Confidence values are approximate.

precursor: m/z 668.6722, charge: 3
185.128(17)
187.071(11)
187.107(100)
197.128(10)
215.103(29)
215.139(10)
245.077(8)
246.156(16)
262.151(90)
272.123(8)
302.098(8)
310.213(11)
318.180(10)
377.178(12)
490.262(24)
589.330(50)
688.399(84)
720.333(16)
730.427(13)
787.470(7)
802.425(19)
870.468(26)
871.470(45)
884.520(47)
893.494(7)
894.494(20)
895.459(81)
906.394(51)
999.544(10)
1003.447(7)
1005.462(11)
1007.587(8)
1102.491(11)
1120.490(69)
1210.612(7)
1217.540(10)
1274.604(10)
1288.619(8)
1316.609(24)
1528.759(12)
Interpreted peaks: y2 at 262.151, y3 at 377.178, y4 at 490.262, y5 at 589.330, y6 at 688.399, y7 at 787.470, y8 at 884.520, y9 at 999.544, y14(2+) at 802.425, y16(2+) at 895.459, b2 at 215.103, b3 at 272.123, b9 at 1005.462, b10 at 1120.490, b11 at 1217.540, b12 at 1316.609, a2 at 187.107, a12 at 1288.619, internal GE at 187.071, internal PV at 197.128
Hits:
1. DVGEGYRLDDPVVVIDSR (prob. 99%)
Formula: C86H138N24O31; Calculated monoisotopic mass: 2002.9960 Da; Error: -0.6 ppm; Explained intensity: 69%; Bonds covered: 11 of 17; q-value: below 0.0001; Source protein: UDP-N-acetylmuramoyl-tripeptide--D-alanyl-D-alanine ligase (murF, Q8KGD0); Position in protein: 22-39; Precursor neutral mass: 2002.995 Da; Residues the ladder does not order: D1-V2, G5-D9, S17-R18

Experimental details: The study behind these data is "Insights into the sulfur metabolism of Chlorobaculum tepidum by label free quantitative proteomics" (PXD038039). organism=Chlorobaculum tepidum TLS. Sample conditions: material: whole cell lysate; time: 40 hours post incubation. Peptides were generated by digestion with trypsin. Fragmentation method: HCD.